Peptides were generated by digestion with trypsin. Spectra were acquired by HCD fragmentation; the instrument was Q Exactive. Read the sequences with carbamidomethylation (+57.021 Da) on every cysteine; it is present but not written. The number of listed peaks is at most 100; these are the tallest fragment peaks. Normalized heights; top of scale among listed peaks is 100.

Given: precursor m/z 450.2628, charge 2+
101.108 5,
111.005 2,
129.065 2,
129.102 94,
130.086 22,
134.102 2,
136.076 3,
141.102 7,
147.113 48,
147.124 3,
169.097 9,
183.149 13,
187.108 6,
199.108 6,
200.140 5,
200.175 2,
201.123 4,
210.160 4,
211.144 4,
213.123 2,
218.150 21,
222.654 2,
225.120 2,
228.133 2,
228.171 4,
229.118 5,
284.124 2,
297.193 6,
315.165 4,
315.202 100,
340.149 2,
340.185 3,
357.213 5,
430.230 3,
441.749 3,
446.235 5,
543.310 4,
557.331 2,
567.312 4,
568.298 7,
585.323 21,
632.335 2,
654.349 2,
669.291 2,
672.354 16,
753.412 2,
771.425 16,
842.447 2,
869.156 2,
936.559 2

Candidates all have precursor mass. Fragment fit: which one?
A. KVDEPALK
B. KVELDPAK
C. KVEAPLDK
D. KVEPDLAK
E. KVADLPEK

B

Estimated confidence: 99%
Peak annotations: a(1) (101.108); y(1)-H2O (129.102); y(1)-NH3 (130.086); internal PA-CO (141.102); y(1) (147.113); internal PA (169.097); y(2)-H2O (200.140); a(2) (200.175); y(2)-NH3 (201.123); b(2)-H2O (210.160); b(2)-NH3 (211.144); y(2) (218.150); b(2) (228.171); internal VE (229.118); internal DPA (284.124); y(3)-H2O (297.193); y(3) (315.202); b(3)-NH3 (340.185); b(3) (357.213); y(4) (430.230); p-NH3 2+ (441.749); y(5) (543.310); a(5) (557.331); b(5)-H2O (567.312); b(5)-NH3 (568.298); b(5) (585.323); y(6)-H2O (654.349); y(6) (672.354); b(7) (753.412); y(7) (771.425)